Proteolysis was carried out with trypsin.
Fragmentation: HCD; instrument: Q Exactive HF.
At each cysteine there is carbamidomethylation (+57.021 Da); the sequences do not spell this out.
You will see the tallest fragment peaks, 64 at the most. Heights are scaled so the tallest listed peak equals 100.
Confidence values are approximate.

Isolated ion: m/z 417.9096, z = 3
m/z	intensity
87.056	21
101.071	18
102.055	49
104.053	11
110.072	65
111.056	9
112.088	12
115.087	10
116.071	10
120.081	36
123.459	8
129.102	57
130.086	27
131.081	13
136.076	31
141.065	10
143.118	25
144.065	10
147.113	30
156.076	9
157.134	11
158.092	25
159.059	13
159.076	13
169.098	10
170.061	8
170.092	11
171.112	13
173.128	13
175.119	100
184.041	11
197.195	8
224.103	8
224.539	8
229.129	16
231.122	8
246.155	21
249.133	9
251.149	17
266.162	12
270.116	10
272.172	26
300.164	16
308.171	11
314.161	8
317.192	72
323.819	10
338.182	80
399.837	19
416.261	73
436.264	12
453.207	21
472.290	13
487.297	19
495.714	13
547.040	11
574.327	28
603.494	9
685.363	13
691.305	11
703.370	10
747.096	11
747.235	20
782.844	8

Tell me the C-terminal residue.
R (arginine).

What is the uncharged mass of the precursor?
1250.707 Da, found by subtracting 1.00728 from the m/z and multiplying the difference by 3.

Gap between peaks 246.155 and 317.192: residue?
A residue mass of 71.037, that of alanine (A), matches the observed gap of 71.037.

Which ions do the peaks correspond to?
175.119 is y1; 416.261 is y4; 317.192 is y3; 110.072 is imm(H); 102.055 is imm(E); 574.327 is y6; 158.092 is y1-NH3; 246.155 is y2; 487.297 is y5; 300.164 is y3-NH3; 229.129 is y2-NH3; 685.363 is y7-H2O; 436.264 is b4; 112.088 is imm(R-NH3); 266.162 is b2; 308.171 is internal HGL; 703.370 is y7; 249.133 is b2-NH3

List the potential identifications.
KHGLLESAVAAR (very strong, 99%)

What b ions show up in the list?
b2 and b4.

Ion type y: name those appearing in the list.
y1, y2, y3, y4, y5, y6 and y7.

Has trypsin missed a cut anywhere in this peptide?
Yes; the enzyme missed 1, after K1.

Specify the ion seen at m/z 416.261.
Peak m/z 416.261 -> y4: the last 4 residues (VAAR), charge 1+.